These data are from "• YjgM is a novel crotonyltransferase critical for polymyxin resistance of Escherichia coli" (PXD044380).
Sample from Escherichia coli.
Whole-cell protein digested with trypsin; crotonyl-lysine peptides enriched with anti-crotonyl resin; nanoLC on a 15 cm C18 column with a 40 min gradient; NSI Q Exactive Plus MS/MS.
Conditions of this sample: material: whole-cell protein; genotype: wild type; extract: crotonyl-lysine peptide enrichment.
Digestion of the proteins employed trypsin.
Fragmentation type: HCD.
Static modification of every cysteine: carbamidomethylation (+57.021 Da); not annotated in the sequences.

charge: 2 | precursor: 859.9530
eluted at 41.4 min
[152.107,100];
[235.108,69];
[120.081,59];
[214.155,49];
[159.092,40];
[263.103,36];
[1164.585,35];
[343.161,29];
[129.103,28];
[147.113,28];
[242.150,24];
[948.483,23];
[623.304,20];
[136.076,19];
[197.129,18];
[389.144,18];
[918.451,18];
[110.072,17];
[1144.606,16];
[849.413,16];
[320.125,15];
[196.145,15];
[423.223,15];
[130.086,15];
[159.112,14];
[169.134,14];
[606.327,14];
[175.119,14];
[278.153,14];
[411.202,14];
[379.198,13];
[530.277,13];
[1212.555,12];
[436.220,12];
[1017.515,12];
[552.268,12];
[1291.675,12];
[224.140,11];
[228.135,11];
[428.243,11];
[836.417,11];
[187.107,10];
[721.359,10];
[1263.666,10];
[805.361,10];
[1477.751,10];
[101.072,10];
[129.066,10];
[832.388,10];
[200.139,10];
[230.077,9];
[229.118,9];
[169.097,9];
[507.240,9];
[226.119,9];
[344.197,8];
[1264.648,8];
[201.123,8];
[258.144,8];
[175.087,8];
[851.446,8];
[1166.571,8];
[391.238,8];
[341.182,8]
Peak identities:
y(1) 147.11
y(2) 278.15
y(3) 391.24
y(5) 606.33
y(6) 721.36
y(7) 849.41
y(8) 948.48
y(9) 1144.61
y(10) 1291.68
y(11) 1477.75
b(2) 242.15
y(1)-H2O 129.10
y(1)-NH3 130.09
y(7)-NH3 832.39
b(2)-H2O 224.14
b(3)-NH3 411.20
a(1) 101.07
a(2) 214.16
VQD internal 343.16
WFK(cr) internal 530.28
immonium F 120.08
immonium W 159.09
Ranking:
1) QIWFK(cr)VQDSQLMK (99%)
Modifications: crotonylation on K5; Elemental formula: C80H123N19O21S; Error: +3.1 ppm; Matched intensity: 40%; Backbone bonds with an ion: 10 of 12; Observed mass: 1717.891 Da; Order not shown by the fragments: Q1-I2, S9-Q10